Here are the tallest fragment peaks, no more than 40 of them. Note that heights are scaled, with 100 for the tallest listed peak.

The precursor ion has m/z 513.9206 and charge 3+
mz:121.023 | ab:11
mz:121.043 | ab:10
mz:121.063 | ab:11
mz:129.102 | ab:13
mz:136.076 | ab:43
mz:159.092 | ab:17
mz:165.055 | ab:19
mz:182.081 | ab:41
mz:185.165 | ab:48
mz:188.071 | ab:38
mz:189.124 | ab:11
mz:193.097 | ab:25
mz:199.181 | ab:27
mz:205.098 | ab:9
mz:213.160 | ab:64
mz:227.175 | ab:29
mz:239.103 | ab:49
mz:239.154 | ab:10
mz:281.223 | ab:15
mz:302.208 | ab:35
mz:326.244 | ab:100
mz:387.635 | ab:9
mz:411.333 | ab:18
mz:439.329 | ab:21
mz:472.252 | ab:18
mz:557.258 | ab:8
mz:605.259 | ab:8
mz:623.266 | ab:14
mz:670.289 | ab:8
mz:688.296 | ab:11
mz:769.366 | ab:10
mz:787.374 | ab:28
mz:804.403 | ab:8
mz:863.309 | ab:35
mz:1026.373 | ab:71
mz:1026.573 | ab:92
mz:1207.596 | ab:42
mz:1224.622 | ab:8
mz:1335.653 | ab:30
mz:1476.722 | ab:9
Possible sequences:
* KEYDSISRLDQW, probability 90%
Modified residues: none | Molecular formula: C68H102N18O23 | Calculated mass: 1538.7365 Da | Mass error: +2.2 ppm | Matched intensity: 20% | Cleavages seen: 4 of 11 | Protein match: Alpha-soluble NSF attachment protein (NAPA, P54920) | Location: 264-275 | Organism: Homo sapiens | Order not fixed by the main ion series: K1-S5, S7-D10
Annotation: 205.10 = y1 +W; 804.40 = y6; 623.27 = b5; 1207.60 = b10; 1335.65 = b11 +Q; 787.37 = y6-NH3; 121.06 = b2-NH3^2+; 605.26 = b5-H2O; 136.08 = imm. Y; 159.09 = imm. W

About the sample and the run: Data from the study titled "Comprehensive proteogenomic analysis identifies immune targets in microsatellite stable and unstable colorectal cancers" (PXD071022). Species of origin: Homo sapiens. Recorded for this sample: material: primary tumor tissue (sigmoid colon); clinical group: colon adenocarcinoma; extract: HLA class I peptides (W6/32 immunoprecipitation). The samples were not digested with a protease. Tandem mass spectra were obtained on Orbitrap Ascend.